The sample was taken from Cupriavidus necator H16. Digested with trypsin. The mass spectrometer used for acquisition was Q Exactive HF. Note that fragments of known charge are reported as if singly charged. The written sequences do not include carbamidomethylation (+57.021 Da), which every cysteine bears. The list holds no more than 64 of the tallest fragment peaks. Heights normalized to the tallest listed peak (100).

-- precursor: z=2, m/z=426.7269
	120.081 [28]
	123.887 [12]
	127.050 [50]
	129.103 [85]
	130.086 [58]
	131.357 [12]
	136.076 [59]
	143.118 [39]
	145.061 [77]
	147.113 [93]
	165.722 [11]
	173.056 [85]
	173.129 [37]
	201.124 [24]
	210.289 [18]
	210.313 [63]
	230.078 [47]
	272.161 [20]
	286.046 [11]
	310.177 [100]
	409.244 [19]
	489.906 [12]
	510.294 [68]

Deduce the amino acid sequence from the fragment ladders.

Precursor m/z 426.7269, charge 2+, neutral mass 851.439 Da.

Take water plus a proton (19.018) as the start and read the y series from the C-terminus:
y1 147.113: +128.095 = K
y2 310.177: +163.064 = Y
y3 409.244: +99.067 = V
y4 510.294: +101.050 = T
Remainder from the last y ion to MH+: 342.15 = residues left unassigned

b ladder from the N-terminus, baseline proton = 1.007:
b2 173.056: +172.049 = a gap that may be D + G (this step gives no order)
b3 230.078: +57.022 = G

b 230.078 plus y 510.294 differs from the neutral mass plus two protons by 113.08 = L/I

These steps get as far as [gap 172.049]GLTVYK, leaving the gaps open. Leu and Ile weigh the same, so both are written L.

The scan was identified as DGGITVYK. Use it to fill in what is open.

172.049 = DG (calculated 172.048)
Total: 851.439 Da calculated, 851.439 Da from the precursor.

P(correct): 0.99
Explained peaks: 310.177: y2+, 147.113: y1+, 129.103: y1-H2O+, 173.056: b2+, 145.061: a2+, 510.294: y4+, 136.076: immonium Y, 130.086: y1-NH3+, 230.078: b3+, 173.129: int. TV-CO, 201.124: int. TV, 272.161: int. GIT, 409.244: y3+